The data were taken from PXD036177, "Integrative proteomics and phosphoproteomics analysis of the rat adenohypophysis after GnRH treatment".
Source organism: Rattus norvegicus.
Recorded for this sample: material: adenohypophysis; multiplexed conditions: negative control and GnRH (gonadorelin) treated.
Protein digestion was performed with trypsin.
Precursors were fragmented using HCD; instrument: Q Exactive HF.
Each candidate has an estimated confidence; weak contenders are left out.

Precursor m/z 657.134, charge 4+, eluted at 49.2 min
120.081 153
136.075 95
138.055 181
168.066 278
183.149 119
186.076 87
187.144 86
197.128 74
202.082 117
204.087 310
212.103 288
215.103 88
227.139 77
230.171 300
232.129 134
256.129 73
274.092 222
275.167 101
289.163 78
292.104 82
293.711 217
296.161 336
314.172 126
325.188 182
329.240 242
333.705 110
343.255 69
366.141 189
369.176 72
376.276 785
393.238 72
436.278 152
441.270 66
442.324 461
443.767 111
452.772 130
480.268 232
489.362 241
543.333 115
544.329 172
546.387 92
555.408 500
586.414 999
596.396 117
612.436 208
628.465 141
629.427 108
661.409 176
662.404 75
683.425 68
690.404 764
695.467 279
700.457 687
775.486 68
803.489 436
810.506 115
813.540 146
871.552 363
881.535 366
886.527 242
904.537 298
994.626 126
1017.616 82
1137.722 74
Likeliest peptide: (+229.16)-YSPLITINENNPNLINPIK(+229.16) (99%)
Mods: a TMT 6/10/11-plex tag on the N-terminus and a TMT 6/10/11-plex tag on K19; Elemental formula: C114[13C]8H199N27[15N]2O34; Monoisotopic mass: 2624.4943 Da; Explained intensity: 46%; Residues the ladder does not order: P3-L4, N8-N11, P12-L14
Peak labels: 136.075 immonium Y, 212.103 NP internal, 230.171 intact tag, 293.711 y3²⁺, 325.188 PNL internal, 376.276 y1, 393.238 b1, 480.268 b2, 489.362 y2, 586.414 y3, 662.404 a4, 683.425 y4-NH3, 690.404 b4, 700.457 y4, 803.489 b5, 813.540 y5, 886.527 b6-H2O, 904.537 b6, 1017.616 b7, 1137.722 y8